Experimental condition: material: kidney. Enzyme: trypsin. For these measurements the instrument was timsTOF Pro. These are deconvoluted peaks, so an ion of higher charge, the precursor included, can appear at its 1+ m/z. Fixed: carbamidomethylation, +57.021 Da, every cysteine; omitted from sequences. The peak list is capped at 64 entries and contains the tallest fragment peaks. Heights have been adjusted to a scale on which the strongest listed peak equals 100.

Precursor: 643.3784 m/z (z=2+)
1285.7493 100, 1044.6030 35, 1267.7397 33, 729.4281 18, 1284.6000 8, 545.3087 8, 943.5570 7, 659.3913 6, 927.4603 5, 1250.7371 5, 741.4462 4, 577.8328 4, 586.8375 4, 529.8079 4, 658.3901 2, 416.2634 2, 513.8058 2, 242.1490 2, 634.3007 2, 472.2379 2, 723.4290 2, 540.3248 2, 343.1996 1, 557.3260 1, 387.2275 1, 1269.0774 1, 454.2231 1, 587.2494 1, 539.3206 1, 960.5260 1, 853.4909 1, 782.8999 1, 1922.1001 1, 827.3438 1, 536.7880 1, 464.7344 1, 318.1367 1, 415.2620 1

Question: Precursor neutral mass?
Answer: Computed: 1284.742 Da. Method: (m/z − 1.00728) × 2.

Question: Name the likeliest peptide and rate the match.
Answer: LQTK(+86.04)ALELQR
Confidence: 0.90

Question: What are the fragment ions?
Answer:
242.1490  b(2)
343.1996  b(3)
387.2275  int(TK(+86.04)A)
416.2634  y(3)
513.8058  y(8)-H2O²⁺
539.3206  b(4)-H2O
545.3087  y(4)
557.3260  b(4)
577.8328  y(9)-H2O²⁺
586.8375  y(9)²⁺
658.3901  y(5)
723.4290  b(6)-H2O
729.4281  y(6)
741.4462  b(6)
943.5570  y(7)
1044.6030  y(8)
1285.7493  p